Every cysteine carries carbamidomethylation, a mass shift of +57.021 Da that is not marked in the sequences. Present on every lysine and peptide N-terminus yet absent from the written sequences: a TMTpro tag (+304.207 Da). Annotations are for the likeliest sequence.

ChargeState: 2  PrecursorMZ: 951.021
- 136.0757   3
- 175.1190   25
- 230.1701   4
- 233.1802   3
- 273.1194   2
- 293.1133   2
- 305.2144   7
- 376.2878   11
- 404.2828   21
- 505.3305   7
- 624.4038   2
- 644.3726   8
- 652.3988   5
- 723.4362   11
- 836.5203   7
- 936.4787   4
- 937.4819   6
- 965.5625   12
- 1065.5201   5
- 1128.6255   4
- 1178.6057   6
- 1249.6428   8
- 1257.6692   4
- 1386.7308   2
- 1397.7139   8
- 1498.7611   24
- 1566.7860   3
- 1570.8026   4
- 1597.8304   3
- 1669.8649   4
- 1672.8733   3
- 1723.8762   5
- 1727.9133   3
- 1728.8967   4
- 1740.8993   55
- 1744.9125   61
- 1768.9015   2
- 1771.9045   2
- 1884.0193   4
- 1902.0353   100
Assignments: 175.1190 = y1+ | 644.3726 = y5+ | 936.4787 = y7+ | 1065.5201 = y8+ | 1178.6057 = y9+ | 1249.6428 = y10+ | 404.2828 = b1+ | 505.3305 = b2+ | 652.3988 = b3+ | 723.4362 = b4+ | 836.5203 = b5+ | 965.5625 = b6+ | 1128.6255 = b7+ | 1257.6692 = b8+ | 273.1194 = y2-NH3+ | 376.2878 = a1+ | 624.4038 = a3+ | 136.0757 = imm. Y | 305.2144 = tag ion
Plausible peptides:
1. VTFALEYEQLLDR	99%
Modifications: only the fixed ones
Elemental formula: C81[13C]7H138N18[15N]2O26
Explained intensity: 33%
Bonds covered: 9 of 12
Neutral mass: 1900.027 Da

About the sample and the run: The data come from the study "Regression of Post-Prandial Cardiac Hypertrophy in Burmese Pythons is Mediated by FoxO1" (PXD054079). The sample analysed here came from Python bivittatus. Sample details: material: heart ventricle tissue; mixed: pooled feeding timepoints (TMT multiplex). Digestion protease: trypsin. Acquisition was done on Q Exactive HF-X. Peaks come from MaxQuant's processed lists, in which most multiply charged fragments are given as 1+.